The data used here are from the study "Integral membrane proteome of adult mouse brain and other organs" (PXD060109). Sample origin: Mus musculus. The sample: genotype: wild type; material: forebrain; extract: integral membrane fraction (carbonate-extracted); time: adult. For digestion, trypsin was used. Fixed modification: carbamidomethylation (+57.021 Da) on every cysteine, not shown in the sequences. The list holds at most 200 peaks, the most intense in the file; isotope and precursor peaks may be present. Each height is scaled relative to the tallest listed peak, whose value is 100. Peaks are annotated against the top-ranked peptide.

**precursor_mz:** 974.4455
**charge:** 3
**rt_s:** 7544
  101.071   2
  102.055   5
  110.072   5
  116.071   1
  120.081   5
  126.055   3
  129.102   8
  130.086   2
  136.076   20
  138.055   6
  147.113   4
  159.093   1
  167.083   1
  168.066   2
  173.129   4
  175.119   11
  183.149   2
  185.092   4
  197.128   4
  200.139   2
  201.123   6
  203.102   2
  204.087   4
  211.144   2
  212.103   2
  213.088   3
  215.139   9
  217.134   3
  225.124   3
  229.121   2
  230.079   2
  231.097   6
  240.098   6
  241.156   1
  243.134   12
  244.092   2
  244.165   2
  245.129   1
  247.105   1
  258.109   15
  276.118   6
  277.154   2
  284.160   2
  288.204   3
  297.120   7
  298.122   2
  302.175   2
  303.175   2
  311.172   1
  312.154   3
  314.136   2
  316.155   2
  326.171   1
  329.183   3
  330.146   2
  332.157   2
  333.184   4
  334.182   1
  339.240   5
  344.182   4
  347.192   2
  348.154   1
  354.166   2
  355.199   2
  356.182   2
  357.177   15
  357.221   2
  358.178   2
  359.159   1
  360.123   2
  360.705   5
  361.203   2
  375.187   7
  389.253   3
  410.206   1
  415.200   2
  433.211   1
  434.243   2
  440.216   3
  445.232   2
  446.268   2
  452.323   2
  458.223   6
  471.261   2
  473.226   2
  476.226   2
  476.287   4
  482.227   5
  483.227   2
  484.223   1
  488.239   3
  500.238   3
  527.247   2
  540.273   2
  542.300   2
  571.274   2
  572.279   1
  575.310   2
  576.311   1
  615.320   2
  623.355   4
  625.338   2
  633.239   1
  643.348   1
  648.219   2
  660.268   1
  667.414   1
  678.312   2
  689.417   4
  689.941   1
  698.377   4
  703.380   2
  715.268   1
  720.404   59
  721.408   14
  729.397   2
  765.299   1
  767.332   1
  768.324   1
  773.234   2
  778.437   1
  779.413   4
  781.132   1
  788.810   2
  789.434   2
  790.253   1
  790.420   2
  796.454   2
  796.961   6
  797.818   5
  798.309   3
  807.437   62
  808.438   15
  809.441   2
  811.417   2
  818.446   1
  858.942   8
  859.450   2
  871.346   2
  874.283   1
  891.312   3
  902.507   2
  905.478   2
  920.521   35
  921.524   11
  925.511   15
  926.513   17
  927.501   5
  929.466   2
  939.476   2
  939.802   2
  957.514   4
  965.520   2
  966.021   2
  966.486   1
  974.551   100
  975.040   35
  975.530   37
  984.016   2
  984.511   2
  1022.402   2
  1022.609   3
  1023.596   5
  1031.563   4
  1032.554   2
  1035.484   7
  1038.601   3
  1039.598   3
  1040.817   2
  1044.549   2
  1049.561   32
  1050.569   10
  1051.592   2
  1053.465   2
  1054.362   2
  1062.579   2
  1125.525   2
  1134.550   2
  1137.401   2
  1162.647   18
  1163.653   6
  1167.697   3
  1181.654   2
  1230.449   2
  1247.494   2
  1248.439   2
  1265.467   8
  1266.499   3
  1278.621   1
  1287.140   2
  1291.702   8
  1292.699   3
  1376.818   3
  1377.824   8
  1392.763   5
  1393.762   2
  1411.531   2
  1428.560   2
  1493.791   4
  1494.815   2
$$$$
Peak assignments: y1 +R 175.119 | y2 +I 288.204 | y3 +T 389.253 | y4 +S 476.287 | y5 +F 623.355 | y6 +P 720.404 | y6^2 360.705 | y7 +S 807.437 | y8 +L 920.521 | y9 +E 1049.561 | y10 +L 1162.647 | y11 +E 1291.702 | y12 +T 1392.763 | y13 +T 1493.791 | b3 +SST 276.118 | b4 +V 375.187 | b5 +T 476.226 | b10 1022.402 | b12 +NE 1265.467 | b13 +Y 1428.560 | y5-H2O^2 303.175 | y6-NH3 703.380 | y7-H2O 789.434 | y7-NH3 790.420 | y8-H2O 902.507 | y9-H2O 1031.563 | y9-NH3 1032.554 | b3-H2O 258.109 | b4-H2O 357.177 | b5-H2O 458.223 | b12-NH3 1248.439 | b13-NH3 1411.531 | a4 347.192 | internal SP-H2O 167.083 | internal TV-CO 173.129 | internal SP 185.092 | internal TI-H2O 197.128 | internal TV 201.123 | internal TT 203.102 | internal TE-H2O 213.088 | internal TI 215.139 | internal PF-CO 217.134 | internal EL-H2O 225.124 | internal DN 230.079 | internal TE 231.097 | internal EL 243.134 | internal NE 244.092 | internal PF 245.129 | internal TEL-H2O 326.171 | internal TEL 344.182 | internal PFST 433.211 | internal TTEL 445.232 | internal TELE 473.226 | E immonium 102.055 | F immonium 120.081 | Y immonium 136.076 | b4-H2O iso1 358.178 | y6 iso1 721.408 | y7 iso1 808.438 | y7 iso2 809.441 | y8 iso1 921.524 | y9 iso1 1050.569 | y10 iso1 1163.653 | y11 iso1 1292.699 | y12 iso1 1393.762
Assignment: SSTVTSDDNDNEYTTELELSPFSTIR
Conf.: 0.99
Theoretical neutral mass: 2920.3098 Da
Error: +1.7 ppm
Explained intensity: 49%
Source protein: Prosaposin receptor GPR37 (Gpr37, Q9QY42)
Location: 562-587
Organism: Mus musculus
Observed mass: 2920.315 Da